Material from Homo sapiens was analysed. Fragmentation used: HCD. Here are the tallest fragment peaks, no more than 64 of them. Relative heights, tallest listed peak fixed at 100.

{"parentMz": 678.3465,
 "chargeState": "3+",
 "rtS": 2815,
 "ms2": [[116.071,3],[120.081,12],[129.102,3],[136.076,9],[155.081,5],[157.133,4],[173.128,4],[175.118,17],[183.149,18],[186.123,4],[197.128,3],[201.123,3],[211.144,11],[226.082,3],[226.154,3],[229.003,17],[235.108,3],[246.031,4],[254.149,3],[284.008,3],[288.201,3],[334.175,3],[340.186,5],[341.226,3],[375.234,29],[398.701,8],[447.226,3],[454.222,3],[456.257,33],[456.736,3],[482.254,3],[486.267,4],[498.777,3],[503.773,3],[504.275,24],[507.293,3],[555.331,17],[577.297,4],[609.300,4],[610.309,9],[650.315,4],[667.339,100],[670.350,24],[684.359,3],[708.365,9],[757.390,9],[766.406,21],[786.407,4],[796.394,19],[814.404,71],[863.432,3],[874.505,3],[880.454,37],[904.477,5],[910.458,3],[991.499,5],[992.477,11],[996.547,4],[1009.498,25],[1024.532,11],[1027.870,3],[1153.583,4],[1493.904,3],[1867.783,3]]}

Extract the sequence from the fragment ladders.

Given a precursor m/z of 678.3465 and a charge of 3+, the neutral mass equals 2032.018 Da.

y series (read from the C-terminus; start 19.018, water plus a proton):
y1 175.118: +156.100 = R
y2 288.201: +113.083 = L/I
y3 375.234: +87.033 = S
y4 504.275: +129.041 = E
y5 667.339: +163.064 = Y
y6 766.406: +99.067 = V
y7 880.454: +114.048 = N
y8 1009.498: +129.044 = E
The last y ion falls 1023.53 short of MH+, which corresponds to residues not identified by this step

b ions in order from the N-terminus, measured from a proton (1.007):
b ion 341.226: +340.219 = residues not identified by this step
b ion 456.257: +115.031 = D
b ion 555.331: +99.074 = V
b ion 670.350: +115.019 = D
b ion 757.390: +87.040 = S
b ion 814.404: +57.014 = G
b ion 1024.532: +210.128 = a gap, perhaps L/I + P
b ion 1153.583: +129.051 = E

Combined: <340.219>DVDSG<210.128>ENVYESLR. These steps give only the mass of each gap. L stands for leucine or isoleucine, which have the same mass.

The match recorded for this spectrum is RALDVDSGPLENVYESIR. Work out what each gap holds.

RAL accounts for the 340.219 gap (calc. 340.222).
PL accounts for the 210.128 gap (calc. 210.137).
Total: 2032.023 Da calculated, 2032.018 Da from the precursor.

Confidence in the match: 99%
Annotation:
  136.076 imm(Y)
  155.081 int. GP
  173.128 int. SI-CO
  175.118 y(1)
  183.149 int. PL-CO
  201.123 int. SI
  211.144 int. PL
  288.201 y(2)
  334.175 y(5)++
  340.186 int. PLE
  341.226 b(3)
  375.234 y(3)
  398.701 b(8)-H2O++
  447.226 b(9)-H2O++
  456.257 b(4)
  486.267 y(4)-H2O
  503.773 b(10)-H2O++
  504.275 y(4)
  555.331 b(5)
  577.297 b(11)++
  610.309 y(10)++
  650.315 y(5)-NH3
  667.339 y(5)
  670.350 b(6)
  757.390 b(7)
  766.406 y(6)
  786.407 a(8)
  796.394 b(8)-H2O
  814.404 b(8)
  863.432 y(7)-NH3
  880.454 y(7)
  991.499 y(8)-H2O
  992.477 y(8)-NH3
  996.547 a(10)
  1009.498 y(8)
  1024.532 b(10)
  1153.583 b(11)